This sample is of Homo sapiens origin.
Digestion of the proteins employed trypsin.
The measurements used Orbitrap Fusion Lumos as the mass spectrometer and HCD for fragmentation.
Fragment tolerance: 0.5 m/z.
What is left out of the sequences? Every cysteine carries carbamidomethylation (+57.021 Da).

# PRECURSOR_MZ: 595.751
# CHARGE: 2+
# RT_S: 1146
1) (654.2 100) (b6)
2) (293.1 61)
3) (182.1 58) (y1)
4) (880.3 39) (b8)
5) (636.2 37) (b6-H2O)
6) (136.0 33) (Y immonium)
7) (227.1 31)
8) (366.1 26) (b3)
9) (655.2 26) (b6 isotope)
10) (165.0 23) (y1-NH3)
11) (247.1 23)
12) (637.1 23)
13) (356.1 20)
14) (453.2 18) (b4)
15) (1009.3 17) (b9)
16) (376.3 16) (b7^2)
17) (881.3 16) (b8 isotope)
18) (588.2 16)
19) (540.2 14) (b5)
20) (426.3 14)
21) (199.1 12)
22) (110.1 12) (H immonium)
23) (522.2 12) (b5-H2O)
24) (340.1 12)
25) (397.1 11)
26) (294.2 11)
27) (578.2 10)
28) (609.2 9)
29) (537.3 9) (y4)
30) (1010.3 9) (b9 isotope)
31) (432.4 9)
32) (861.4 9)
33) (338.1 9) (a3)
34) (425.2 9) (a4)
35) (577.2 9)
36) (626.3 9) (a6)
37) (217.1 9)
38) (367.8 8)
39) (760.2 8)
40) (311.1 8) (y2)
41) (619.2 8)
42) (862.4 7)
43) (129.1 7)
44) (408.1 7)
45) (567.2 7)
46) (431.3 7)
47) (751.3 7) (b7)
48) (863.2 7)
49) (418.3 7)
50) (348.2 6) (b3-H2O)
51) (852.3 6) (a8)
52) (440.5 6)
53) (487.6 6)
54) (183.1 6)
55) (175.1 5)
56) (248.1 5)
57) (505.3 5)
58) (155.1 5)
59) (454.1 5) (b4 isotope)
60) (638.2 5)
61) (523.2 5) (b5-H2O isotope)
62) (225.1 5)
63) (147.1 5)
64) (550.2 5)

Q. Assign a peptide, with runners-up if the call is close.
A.
* DLHSSNPEEY [very high, 99%]

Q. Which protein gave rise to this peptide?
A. Isoform 7 of Myosin-binding protein C, slow-type (MYBPC1, Q00872-7), residues 1130 to 1139.

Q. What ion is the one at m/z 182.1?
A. The peak at m/z 182.1 is assigned to y1, which represents the last residue (Y), charge 1+.

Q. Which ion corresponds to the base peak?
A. The m/z 654.2 peak is b6, meaning the first 6 residues (DLHSSN), charge 1+.

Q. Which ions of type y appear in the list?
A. y1, y2 and y4.